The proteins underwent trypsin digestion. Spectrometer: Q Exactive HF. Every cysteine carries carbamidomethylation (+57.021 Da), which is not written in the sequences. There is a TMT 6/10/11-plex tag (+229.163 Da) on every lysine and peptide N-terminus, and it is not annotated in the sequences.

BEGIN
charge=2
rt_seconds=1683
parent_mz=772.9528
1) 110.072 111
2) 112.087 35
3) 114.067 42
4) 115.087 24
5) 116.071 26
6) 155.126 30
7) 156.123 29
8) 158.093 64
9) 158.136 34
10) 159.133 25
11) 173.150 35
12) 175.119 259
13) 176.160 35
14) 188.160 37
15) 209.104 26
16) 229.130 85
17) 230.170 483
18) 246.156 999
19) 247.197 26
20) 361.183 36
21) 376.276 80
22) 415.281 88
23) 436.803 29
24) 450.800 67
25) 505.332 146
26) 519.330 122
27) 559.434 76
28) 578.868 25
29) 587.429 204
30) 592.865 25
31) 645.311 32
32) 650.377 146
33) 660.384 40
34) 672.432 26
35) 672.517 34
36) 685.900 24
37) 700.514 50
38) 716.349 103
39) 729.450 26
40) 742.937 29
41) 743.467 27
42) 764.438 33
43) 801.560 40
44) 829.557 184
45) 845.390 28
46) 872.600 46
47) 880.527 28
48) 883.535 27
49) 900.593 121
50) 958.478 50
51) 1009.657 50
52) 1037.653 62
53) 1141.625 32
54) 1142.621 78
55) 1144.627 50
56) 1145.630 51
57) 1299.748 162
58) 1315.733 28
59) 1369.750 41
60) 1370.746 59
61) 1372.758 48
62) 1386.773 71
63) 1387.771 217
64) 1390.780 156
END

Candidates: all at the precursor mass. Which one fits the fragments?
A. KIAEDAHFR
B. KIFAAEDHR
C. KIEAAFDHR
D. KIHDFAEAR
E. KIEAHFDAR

(E)

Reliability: near certain, 99%
Labelled peaks: 246.156 -> y2, 230.170 -> intact tag, 175.119 -> y1, 587.429 -> b1, 829.557 -> b3, 1299.748 -> b7, 650.377 -> b7(2+), 519.330 -> b5(2+), 900.593 -> b4, 110.072 -> imm. H, 716.349 -> y6, 229.130 -> y2-NH3, 559.434 -> a1, 450.800 -> b4(2+), 158.093 -> y1-NH3, 1037.653 -> b5, 700.514 -> b2, 1009.657 -> a5, 958.478 -> y8, 872.600 -> a4, 801.560 -> a3, 361.183 -> y3, 112.087 -> imm. R-NH3, 672.517 -> a2, 764.438 -> precursor-NH3(2+), 645.311 -> y5, 845.390 -> y7, 209.104 -> internal AH, 592.865 -> b6(2+), 685.900 -> b8(2+)